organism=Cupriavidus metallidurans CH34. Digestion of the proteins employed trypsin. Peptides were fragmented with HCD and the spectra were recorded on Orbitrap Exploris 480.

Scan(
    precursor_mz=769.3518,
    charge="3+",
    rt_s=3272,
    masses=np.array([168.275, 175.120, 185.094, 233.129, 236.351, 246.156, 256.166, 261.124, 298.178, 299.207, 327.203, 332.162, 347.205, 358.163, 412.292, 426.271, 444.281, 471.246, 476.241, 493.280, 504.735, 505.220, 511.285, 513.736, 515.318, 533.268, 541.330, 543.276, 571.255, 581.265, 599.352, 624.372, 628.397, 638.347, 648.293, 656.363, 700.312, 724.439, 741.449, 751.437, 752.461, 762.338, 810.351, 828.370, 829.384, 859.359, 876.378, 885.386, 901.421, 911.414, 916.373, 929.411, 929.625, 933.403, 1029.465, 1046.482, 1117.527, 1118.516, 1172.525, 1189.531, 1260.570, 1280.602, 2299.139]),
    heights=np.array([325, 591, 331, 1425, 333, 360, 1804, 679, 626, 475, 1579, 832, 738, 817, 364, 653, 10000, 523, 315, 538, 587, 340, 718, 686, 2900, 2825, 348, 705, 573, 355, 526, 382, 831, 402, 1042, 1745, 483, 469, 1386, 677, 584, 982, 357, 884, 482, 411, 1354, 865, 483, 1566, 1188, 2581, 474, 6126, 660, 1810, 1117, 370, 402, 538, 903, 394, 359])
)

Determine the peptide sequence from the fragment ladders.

The 3+ precursor ion, m/z 769.3518, has neutral mass 2305.034 Da.

y ions in order from the C-terminus, measured from water plus a proton (19.018):
y1 175.120: +156.102 = R
y2 246.156: +71.036 = A
y3 347.205: +101.049 = T
y4 476.241: +129.036 = E
y5 533.268: +57.027 = G
y6 648.293: +115.025 = D
y7 762.338: +114.045 = N
y8 876.378: +114.040 = N
y9 933.403: +57.025 = G
y10 1046.482: +113.079 = L/I
y11 1117.527: +71.045 = A
y12 1280.602: +163.075 = Y
Subtracting the last y ion from MH+: 1025.44 = an unresolved gap

Beginning at a proton (1.007), read the b ions from the N-terminus:
b? 700.312: +699.305 = an unresolved gap
b? 828.370: +128.058 = Q
b? 929.411: +101.041 = T
b? 1189.531: +260.120 = a gap consistent with L/I + M(+15.99), or P + Y
b? 1260.570: +71.039 = A

Between the cleavages of b 929.411 and y 1280.602, by the precursor mass: 97.04 = P

Putting the steps together: {699.305}QTPYALGNNDGETAR. This is not a full sequence. Each L may be isoleucine.

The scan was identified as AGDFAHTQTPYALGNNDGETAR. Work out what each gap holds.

699.305 Da is AGDFAHT, whose residues add up to 699.298.
The peptide's calculated mass is 2305.036 Da.

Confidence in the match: 99%
Annotation:
ion	m/z
y1	175.120
y2	246.156
y3	347.205
y4	476.241
y5	533.268
y6	648.293
y7	762.338
y8	876.378
y9	933.403
y10	1046.482
y11	1117.527
y12	1280.602
b7	700.312
b8	828.370
b9	929.411
b10++	513.736
b11	1189.531
b12	1260.570
y8-NH3	859.359
y9-NH3	916.373
y10-NH3	1029.465
b8-H2O	810.351
b9-H2O	911.414
b10-H2O++	504.735
b10-NH3++	505.220
a9	901.421
int PY-CO	233.129
int PY	261.124
int PYA	332.162